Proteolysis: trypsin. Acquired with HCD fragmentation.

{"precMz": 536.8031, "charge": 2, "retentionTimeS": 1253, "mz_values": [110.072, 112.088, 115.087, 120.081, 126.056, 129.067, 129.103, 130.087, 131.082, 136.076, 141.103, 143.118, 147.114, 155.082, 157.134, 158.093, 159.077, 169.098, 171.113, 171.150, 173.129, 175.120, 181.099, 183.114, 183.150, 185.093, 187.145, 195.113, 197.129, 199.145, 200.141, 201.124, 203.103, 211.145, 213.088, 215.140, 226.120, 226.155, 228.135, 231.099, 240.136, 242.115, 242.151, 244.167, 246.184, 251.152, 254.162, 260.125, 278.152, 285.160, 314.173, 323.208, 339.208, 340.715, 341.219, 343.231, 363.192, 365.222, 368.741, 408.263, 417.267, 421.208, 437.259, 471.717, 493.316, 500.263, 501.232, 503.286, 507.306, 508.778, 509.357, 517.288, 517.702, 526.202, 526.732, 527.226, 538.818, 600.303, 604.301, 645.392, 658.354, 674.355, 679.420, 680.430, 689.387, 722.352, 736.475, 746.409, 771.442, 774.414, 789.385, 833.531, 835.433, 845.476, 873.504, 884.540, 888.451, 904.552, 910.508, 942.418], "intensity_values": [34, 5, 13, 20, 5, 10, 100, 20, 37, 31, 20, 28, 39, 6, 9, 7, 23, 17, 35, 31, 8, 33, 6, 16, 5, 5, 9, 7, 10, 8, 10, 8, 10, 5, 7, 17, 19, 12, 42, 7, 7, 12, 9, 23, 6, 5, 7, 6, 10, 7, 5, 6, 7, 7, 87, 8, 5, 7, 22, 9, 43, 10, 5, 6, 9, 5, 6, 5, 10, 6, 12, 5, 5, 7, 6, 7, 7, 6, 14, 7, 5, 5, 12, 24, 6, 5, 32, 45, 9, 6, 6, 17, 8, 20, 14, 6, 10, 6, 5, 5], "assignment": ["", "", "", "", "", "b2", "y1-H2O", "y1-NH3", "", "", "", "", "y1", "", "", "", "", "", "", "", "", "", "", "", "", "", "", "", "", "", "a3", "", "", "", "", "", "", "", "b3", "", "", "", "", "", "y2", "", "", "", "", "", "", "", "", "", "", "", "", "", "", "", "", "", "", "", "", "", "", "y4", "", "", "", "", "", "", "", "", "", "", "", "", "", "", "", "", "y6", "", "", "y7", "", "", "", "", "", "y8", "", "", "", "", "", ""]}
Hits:
1) GAVVGSVQEVK, 90%
Calculated mass: 1071.5924 Da
Cleavages seen: 7 of 10
Observed mass: 1071.592 Da